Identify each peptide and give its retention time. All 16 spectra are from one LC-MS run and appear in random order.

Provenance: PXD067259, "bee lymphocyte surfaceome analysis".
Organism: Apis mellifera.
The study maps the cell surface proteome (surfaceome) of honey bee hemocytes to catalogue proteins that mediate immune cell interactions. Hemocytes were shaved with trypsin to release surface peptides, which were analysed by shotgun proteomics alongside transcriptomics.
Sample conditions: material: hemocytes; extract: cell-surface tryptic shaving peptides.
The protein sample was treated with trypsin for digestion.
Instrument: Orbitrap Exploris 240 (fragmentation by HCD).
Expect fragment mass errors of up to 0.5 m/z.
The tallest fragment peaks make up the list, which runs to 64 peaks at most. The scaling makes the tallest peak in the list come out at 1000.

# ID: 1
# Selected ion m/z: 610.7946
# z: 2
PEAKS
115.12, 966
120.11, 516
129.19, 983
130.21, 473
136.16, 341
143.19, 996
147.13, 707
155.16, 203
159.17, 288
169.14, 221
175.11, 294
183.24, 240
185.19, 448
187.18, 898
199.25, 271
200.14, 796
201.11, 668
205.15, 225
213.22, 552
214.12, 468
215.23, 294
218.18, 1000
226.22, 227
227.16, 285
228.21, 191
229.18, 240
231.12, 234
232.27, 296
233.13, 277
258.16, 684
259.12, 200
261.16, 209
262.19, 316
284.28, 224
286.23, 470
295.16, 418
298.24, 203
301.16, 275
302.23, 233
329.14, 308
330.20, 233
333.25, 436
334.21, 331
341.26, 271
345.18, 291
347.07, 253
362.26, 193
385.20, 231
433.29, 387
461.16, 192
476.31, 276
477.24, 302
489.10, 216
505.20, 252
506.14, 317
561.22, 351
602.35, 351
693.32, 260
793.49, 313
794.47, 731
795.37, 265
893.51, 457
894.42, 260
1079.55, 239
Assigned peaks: y2 = 218.18 | b2 = 143.19 | y1-H2O = 129.19 | a2 = 115.12 | b3 = 200.14 | y1 = 147.13 | y3 = 333.25 | y5 = 561.22 | y7 = 793.49 | b4 = 329.14 | a4 = 301.16
Candidate peptides:
1. AAGEVTMEVDAK, confident, 99%
Recorded at 13.8 min

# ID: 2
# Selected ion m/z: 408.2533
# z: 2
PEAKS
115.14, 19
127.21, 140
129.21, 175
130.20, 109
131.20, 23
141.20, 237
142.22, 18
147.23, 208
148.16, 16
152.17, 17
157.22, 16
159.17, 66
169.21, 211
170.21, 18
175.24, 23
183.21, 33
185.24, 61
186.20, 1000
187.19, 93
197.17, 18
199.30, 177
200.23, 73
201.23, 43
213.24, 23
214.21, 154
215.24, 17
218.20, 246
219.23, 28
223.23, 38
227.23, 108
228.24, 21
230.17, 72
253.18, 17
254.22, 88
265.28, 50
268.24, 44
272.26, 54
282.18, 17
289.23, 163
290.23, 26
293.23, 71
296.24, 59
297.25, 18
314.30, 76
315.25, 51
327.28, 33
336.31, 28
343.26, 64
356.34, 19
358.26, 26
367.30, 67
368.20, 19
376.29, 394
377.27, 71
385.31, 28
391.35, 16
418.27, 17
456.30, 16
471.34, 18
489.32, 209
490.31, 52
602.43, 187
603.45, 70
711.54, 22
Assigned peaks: a2 = 186.20 | y4 = 376.29 | y2 = 218.20 | y5 = 489.32 | y1 = 147.23 | y6 = 602.43 | y1-H2O = 129.21 | y3 = 289.23 | b2 = 214.21 | y4 isotope = 377.27 | y6 isotope = 603.45 | y3-NH3 = 272.26 | y5 isotope = 490.31 | b3 = 327.28 | y4-H2O = 358.26
Candidate peptides:
1. NVLISAAK, confident, 99%
Recorded at 12.6 min

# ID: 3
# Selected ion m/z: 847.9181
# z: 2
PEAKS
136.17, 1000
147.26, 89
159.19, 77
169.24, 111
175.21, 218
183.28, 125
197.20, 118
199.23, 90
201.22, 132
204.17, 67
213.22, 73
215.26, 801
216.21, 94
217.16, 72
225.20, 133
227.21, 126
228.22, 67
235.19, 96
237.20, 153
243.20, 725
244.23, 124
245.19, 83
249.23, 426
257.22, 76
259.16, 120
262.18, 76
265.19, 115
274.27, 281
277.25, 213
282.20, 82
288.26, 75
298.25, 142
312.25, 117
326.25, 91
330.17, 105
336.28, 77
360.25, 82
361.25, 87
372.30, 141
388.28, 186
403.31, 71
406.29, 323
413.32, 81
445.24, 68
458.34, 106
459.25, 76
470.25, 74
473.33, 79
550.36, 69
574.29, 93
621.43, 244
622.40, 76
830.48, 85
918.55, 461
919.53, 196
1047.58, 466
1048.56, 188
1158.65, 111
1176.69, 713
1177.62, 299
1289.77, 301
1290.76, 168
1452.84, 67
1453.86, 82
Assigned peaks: imm Y = 136.17 | a2 = 215.26 | b2 = 243.20 | y10 = 1176.69 | y9 = 1047.58 | y8 = 918.55 | b3 = 406.29 | y11 = 1289.77 | y10 isotope = 1177.62 | y2 = 274.27 | y5 = 621.43 | y1 = 175.21 | y8 isotope = 919.53 | y9 isotope = 1048.56 | b3-H2O = 388.28 | y11 isotope = 1290.76 | b2-H2O = 225.20 | y10-H2O = 1158.65 | b7-H2O or y7-NH3 = 830.48 | y5 isotope = 622.40 | y2-NH3 = 257.22 | y3 = 403.31 | y4 = 550.36 | y12 = 1452.84
Candidate peptides:
1. ELYIEEAPEAFEVR, confident, 99%
Recorded at 42.2 min

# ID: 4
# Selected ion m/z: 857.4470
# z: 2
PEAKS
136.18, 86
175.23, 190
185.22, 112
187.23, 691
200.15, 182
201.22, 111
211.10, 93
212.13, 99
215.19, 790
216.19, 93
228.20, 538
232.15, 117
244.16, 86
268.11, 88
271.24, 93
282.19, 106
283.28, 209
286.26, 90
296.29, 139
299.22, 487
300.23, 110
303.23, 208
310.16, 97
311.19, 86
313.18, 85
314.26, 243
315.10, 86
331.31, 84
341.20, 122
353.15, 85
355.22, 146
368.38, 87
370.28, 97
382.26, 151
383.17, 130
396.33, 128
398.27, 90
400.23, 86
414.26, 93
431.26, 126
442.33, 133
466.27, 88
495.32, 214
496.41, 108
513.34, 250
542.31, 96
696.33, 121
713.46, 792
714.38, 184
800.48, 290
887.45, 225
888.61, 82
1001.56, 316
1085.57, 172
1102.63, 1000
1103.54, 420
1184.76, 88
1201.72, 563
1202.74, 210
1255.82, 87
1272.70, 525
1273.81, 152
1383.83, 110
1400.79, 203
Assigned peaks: y11 = 1102.63 | y7 or b7 = 713.46 | b2 = 215.19 | a2 = 187.23 | y12 = 1201.72 | y13 = 1272.70 | y11 isotope = 1103.54 | y10 = 1001.56 | y8 = 800.48 | b5 = 513.34 | b3 = 314.26 | y9 = 887.45 | b5-H2O = 495.32 | y12 isotope = 1202.74 | y3 = 303.23 | y14 = 1400.79 | y1 = 175.23 | y11-NH3 = 1085.57 | y13 isotope = 1273.81 | b3-H2O = 296.29 | b4 = 442.33 | y4 = 431.26 | y7-NH3 or b7-NH3 = 696.33 | y2 = 232.15 | y5-NH3 = 542.31 | y4-NH3 or a4 = 414.26 | a3 or y3-NH3 = 286.26 | y9 isotope = 888.61
Candidate peptides:
1. TIVQAVTNSSPGQQAGR, confident, 99%
Recorded at 18.2 min

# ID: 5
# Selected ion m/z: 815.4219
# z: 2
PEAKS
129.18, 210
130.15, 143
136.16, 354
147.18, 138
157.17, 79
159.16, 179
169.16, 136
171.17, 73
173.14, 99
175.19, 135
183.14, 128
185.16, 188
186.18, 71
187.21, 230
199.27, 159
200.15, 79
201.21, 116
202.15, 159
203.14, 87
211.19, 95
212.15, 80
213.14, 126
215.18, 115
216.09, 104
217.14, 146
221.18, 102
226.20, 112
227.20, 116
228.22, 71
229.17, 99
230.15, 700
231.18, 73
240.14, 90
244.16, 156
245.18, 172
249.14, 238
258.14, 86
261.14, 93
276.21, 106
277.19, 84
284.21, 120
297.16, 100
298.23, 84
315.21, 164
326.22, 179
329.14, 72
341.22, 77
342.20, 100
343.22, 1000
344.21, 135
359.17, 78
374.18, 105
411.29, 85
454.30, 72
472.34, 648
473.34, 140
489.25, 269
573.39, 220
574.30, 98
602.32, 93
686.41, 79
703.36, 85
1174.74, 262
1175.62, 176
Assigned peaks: b3 = 343.22 | b2 = 230.15 | y4 = 472.34 | y10 = 1174.74 | y5 = 573.39 | y1-H2O = 129.18 | b3-NH3 = 326.22 | y10 isotope = 1175.62 | a3 = 315.21 | a2 = 202.15 | y4 isotope = 473.34 | y1 = 147.18 | b2-NH3 = 213.14 | y2 = 276.21 | y5 isotope = 574.30 | y6 = 686.41 | y4-H2O = 454.30
Candidate peptides:
1. NDILPFEDITPVEK, confident, 99%
Recorded at 45.2 min

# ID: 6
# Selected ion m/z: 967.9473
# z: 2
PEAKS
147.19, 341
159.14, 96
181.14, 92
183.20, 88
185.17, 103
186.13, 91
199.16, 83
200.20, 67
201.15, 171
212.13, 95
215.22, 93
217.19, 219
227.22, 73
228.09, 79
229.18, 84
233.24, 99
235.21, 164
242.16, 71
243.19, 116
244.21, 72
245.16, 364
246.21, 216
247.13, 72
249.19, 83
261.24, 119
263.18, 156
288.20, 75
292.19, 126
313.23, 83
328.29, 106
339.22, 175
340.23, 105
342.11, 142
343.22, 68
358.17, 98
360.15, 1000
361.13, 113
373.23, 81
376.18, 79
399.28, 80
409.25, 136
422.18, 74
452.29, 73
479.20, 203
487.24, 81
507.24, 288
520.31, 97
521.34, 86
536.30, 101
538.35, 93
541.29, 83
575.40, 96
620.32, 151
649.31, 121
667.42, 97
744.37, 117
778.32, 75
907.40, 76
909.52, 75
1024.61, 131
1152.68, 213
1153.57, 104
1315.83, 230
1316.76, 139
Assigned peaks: b3 = 360.15 | b2 = 245.16 | y1 = 147.19 | b4 = 507.24 | y10 = 1315.83 | a2 = 217.19 | y2 = 246.21 | y9 = 1152.68 | a4 = 479.20 | b5 = 620.32 | b3-H2O = 342.11 | y10 isotope = 1316.76 | y3 = 409.25 | y8 = 1024.61 | y5-H2O or y10-H2O++ = 649.31 | b3 isotope = 361.13 | y9 isotope = 1153.57 | y4-H2O = 520.31 | y5 = 667.42 | y4 = 538.35 | y2-NH3 = 229.18 | y7 = 909.52 | b2-H2O = 227.22
Candidate peptides:
1. DEDFLYKDELEEYVK, confident, 99%
Recorded at 42.8 min

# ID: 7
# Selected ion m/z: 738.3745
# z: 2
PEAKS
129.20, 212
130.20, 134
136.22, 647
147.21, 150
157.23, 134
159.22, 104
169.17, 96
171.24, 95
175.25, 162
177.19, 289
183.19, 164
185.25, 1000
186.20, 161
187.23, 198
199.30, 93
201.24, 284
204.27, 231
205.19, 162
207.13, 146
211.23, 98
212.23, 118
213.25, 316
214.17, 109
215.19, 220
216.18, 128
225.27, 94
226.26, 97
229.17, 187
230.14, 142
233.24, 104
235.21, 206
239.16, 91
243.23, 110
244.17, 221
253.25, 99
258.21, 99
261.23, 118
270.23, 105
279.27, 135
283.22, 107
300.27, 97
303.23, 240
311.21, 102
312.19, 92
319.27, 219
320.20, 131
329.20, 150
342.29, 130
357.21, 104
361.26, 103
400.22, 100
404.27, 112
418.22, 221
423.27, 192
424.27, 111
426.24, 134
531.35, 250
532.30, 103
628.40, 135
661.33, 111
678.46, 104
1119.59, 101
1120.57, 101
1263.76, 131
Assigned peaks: a2 = 185.25 | imm Y = 136.22 | b2 = 213.25 | y5 = 531.35 | y2 = 204.27 | y4 = 418.22 | y3 = 319.27 | y1-H2O = 129.20 | y2-NH3 = 187.23 | a4 = 329.20 | y1 = 147.21 | y11 = 1263.76 | b3 = 270.23 | y6 = 678.46 | b4 = 357.21 | y5 isotope = 532.30 | y9 = 1119.59
Candidate peptides:
1. LVGSYDYFLVDGK, confident, 99%
Recorded at 39.3 min

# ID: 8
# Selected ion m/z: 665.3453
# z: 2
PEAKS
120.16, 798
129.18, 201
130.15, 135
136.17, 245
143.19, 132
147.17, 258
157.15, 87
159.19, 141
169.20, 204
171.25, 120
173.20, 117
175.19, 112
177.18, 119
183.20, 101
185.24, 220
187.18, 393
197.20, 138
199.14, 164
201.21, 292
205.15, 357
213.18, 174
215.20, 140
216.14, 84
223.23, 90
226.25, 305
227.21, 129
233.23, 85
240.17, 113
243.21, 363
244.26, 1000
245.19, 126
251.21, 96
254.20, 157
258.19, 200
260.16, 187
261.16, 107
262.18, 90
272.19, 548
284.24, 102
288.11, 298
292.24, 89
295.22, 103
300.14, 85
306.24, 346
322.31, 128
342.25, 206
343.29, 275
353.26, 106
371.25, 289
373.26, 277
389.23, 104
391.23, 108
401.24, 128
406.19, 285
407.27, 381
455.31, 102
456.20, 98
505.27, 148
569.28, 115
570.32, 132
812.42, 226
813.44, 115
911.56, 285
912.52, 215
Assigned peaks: y2 = 244.26 | b2-H2O = 187.18 | y3 = 407.27 | b2 = 205.15 | b3 = 306.24 | y2-H2O = 226.25 | b3-H2O = 288.11 | y7 = 911.56 | y1 = 147.17 | imm Y = 136.17 | y6 = 812.42 | y1-H2O = 129.18 | y4 = 570.32 | b4-H2O = 401.24 | a2 = 177.18 | y6 isotope = 813.44 | a4 = 391.23 | y3-H2O = 389.23
Candidate peptides:
1. FGTIVNQYYPK, confident, 99%
Recorded at 28.4 min

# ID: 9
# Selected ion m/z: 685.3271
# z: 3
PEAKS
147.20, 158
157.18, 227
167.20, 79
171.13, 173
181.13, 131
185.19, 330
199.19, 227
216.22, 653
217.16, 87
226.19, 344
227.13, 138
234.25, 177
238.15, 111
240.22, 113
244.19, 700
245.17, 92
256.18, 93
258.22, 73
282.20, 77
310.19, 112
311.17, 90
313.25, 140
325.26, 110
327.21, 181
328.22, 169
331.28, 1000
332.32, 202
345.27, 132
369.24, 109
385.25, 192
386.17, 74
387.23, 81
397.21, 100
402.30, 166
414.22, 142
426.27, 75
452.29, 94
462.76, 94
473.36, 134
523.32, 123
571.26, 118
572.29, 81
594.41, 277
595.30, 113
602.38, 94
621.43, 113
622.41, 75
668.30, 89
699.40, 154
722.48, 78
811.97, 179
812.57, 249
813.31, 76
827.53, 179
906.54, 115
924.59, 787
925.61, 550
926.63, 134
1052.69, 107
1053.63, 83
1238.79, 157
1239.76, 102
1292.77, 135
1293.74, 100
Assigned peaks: y3 = 331.28 | y9 = 924.59 | b2 = 244.19 | a2 = 216.22 | y9 isotope = 925.61 | b2-H2O = 226.19 | y4-NH3 = 385.25 | b3-H2O = 327.21 | y16++ = 811.97 | y8 = 827.53 | y2 = 234.25 | y4 = 402.30 | y1 = 147.20 | y12 = 1238.79 | b4-H2O or y8++ = 414.22 | y3-H2O = 313.25 | y5 = 473.36 | b3 = 345.27 | y10 = 1052.69 | y12 isotope = 1239.76 | y6 = 602.38 | y10 isotope = 1053.63
Candidate peptides:
1. NETSPSAEGEKPPQEAAPSK, confident, 99%
Recorded at 9.7 min

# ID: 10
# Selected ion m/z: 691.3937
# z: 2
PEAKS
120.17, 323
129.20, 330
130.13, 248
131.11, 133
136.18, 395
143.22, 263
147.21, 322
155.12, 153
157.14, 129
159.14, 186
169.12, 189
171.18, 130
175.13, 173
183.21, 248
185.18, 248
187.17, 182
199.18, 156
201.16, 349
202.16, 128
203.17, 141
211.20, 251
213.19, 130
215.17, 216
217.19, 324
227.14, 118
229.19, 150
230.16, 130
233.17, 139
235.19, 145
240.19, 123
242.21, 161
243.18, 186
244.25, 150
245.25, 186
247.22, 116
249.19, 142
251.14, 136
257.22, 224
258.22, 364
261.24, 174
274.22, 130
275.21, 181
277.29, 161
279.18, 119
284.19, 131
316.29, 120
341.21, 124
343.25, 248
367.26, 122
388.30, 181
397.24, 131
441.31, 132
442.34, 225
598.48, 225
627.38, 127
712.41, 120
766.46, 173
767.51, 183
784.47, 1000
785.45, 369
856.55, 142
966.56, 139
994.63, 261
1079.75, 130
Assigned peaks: b7 = 784.47 | b7 isotope = 785.45 | y2-NH3 = 258.22 | a1 = 129.20 | y1 = 147.21 | b9 = 994.63 | b2-NH3 = 211.20 | b3 = 343.25 | y5 = 598.48 | y2-H2O = 257.22 | b7-NH3 = 767.51 | y3 = 388.30 | y2 = 275.21 | b7-H2O = 766.46 | a9 = 966.56
Candidate peptides:
1. RADINVDPLLQK, confident, 99%
Recorded at 26.4 min

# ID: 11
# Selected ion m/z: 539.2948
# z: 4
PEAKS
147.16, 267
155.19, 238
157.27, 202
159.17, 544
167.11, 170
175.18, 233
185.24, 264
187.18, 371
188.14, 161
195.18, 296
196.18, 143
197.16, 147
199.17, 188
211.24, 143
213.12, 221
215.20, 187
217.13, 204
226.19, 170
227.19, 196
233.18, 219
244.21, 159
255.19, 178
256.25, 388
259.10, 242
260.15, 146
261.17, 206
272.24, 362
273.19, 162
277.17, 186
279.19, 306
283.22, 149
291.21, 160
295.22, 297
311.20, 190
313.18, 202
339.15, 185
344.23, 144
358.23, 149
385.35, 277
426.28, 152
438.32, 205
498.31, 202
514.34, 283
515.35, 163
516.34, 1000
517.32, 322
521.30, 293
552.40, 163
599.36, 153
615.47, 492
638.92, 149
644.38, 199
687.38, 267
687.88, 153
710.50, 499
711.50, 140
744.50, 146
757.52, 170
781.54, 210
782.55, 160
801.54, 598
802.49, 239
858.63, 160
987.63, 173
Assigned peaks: y5 = 516.34 | b7 = 710.50 | y5 isotope = 517.32 | y1 = 147.16 | y13++ = 687.38 | b8 = 781.54 | b4 = 438.32 | y5-H2O = 498.31 | y6 = 644.38 | a3 = 311.20 | b3 = 339.15 | y9 = 987.63 | y7 = 757.52 | b2 = 226.19 | b5 = 552.40 | y3 = 291.21 | y12++ = 638.92 | b7 isotope = 711.50
Candidate peptides:
1. KPLVNTGAPGTMTELKPQGSK, confident, 99%
Recorded at 21.9 min

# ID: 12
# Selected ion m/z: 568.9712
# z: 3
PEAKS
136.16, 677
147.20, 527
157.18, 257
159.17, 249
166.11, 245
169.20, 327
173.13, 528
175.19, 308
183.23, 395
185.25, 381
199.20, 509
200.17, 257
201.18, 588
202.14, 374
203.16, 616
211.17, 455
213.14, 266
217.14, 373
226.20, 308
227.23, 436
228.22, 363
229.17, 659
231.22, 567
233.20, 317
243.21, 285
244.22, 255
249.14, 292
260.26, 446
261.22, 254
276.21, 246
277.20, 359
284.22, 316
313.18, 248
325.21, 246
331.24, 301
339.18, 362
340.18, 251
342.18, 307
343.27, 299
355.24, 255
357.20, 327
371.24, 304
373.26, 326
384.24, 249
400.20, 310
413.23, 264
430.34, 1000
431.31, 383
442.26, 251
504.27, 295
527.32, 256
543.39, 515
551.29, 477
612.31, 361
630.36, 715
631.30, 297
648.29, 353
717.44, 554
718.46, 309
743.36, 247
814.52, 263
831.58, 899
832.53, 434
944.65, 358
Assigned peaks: y4 = 430.34 | y8 = 831.58 | y6 = 630.36 | a2 = 203.16 | b2 = 231.22 | y7 = 717.44 | y1 = 147.20 | y5 = 543.39 | y2 = 260.26 | y8 isotope = 832.53 | y4 isotope = 431.31 | y9 = 944.65 | b6 = 648.29 | y3 = 373.26 | y7 isotope = 718.46 | y2-NH3 = 243.21 | b2-H2O = 213.14 | y4-NH3 = 413.23 | y8-NH3 = 814.52 | y3-H2O = 355.24 | b7-H2O = 743.36
Candidate peptides:
1. TESENSLLNSSIGLLK, confident, 99%
Recorded at 44.8 min

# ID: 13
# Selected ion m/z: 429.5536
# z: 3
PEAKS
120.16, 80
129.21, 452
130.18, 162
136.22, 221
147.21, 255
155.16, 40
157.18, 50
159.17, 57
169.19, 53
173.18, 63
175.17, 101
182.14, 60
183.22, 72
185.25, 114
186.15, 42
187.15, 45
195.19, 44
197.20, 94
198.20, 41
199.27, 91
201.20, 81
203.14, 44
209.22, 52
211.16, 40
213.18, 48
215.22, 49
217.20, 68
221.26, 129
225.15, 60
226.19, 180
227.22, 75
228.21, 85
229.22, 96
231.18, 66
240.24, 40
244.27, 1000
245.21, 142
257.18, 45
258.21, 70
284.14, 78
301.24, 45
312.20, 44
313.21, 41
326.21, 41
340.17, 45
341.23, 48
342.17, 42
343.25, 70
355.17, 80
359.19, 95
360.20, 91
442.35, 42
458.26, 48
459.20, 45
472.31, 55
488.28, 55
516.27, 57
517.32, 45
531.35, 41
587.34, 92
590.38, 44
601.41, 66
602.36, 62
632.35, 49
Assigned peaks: y2 = 244.27 | y1-H2O = 129.21 | y1 = 147.21 | y2-H2O = 226.19 | y3 = 359.19 | b5 = 587.34 | b2 = 228.21 | b3 = 343.25 | y5 = 601.41 | y4 = 472.31 | y3-H2O = 341.23 | b4 = 458.26 | y5++ = 301.24 | b3-NH3 = 326.21 | b2-NH3 = 211.16
Candidate peptides:
1. VKDDEVELDPK, confident, 99%
Recorded at 11.8 min

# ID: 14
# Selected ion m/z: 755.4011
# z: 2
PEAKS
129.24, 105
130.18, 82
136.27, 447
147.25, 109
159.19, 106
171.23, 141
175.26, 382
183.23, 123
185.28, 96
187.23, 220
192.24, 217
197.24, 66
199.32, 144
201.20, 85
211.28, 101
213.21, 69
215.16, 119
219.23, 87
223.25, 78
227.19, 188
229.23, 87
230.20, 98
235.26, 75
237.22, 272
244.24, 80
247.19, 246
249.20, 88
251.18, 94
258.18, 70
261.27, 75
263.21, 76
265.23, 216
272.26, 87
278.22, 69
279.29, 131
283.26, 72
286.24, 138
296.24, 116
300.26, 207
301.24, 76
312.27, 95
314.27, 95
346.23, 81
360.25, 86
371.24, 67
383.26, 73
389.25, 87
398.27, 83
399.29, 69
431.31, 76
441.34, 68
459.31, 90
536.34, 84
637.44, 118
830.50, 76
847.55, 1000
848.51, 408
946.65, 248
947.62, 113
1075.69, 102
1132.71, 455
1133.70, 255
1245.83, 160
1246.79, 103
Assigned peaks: y7 = 847.55 | y10 = 1132.71 | y7 isotope = 848.51 | y1 = 175.26 | a2 = 237.22 | y10 isotope = 1133.70 | y8 = 946.65 | b2-H2O = 247.19 | b2 = 265.23 | y11 = 1245.83 | y5 = 637.44 | y8 isotope = 947.62 | y11 isotope = 1246.79 | y9 = 1075.69 | y2-H2O = 272.26 | y3 = 389.25 | b3-H2O = 360.25 | y4 = 536.34 | y7-NH3 = 830.50 | y3-H2O = 371.24
Candidate peptides:
1. YTIGEVPITFVDR, confident, 99%
Recorded at 45.0 min

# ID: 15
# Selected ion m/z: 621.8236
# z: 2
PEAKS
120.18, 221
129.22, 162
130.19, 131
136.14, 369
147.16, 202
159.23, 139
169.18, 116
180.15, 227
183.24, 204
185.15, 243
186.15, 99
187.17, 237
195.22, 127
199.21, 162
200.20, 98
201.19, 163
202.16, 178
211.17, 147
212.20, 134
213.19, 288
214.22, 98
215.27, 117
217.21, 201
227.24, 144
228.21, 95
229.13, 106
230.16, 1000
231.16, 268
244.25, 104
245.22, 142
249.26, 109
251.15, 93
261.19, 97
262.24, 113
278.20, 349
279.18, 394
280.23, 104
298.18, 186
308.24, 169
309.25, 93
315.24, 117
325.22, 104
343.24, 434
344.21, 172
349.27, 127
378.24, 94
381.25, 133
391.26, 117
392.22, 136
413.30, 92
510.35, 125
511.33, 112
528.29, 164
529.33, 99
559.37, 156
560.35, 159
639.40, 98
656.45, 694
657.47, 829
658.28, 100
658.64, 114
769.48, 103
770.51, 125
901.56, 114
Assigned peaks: b2 = 230.16 | y6 = 656.45 | b3 = 343.24 | b2-NH3 = 213.19 | y1 = 147.16 | a2 = 202.16 | y1-H2O = 129.22 | y5 = 559.37 | y2-NH3 = 245.22 | y3 = 349.27 | a3 = 315.24 | y2 = 262.24 | b3-H2O = 325.22 | y7 = 769.48
Candidate peptides:
1. DNIMLPPISDK, confident, 99%
Recorded at 32.5 min

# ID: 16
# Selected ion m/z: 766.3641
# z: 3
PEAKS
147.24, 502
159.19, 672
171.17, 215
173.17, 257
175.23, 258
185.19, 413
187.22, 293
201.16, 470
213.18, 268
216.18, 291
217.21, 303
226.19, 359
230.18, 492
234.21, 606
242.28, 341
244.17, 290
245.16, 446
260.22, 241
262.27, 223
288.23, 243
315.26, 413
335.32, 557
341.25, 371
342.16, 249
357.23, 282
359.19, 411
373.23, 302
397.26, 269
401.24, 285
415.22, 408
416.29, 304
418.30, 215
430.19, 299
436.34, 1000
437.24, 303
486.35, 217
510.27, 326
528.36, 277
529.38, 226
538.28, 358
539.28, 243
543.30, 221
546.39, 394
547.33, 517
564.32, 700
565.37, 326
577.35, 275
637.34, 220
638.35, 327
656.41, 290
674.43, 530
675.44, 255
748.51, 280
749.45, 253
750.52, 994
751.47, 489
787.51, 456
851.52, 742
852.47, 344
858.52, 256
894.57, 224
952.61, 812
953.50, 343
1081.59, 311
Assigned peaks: y4 = 436.34 | y6 = 750.52 | y8 = 952.61 | y7 = 851.52 | y5 = 564.32 | imm W = 159.19 | y2 = 234.21 | y3 = 335.32 | b6 = 674.43 | y1 = 147.24 | y6 isotope = 751.47 | b7 = 787.51 | y7 isotope = 852.47 | y8 isotope = 953.50 | b2 = 242.28 | y5 isotope = 565.37 | y9 = 1081.59 | y4 isotope = 437.24 | y2-H2O = 216.18 | b3 = 357.23 | b8 = 858.52 | b6 isotope = 675.44 | b4 = 486.35 | y4-H2O = 418.30
Candidate peptides:
1. IKDESTIAENDETTWQTTSK, confident, 99%
Recorded at 18.9 min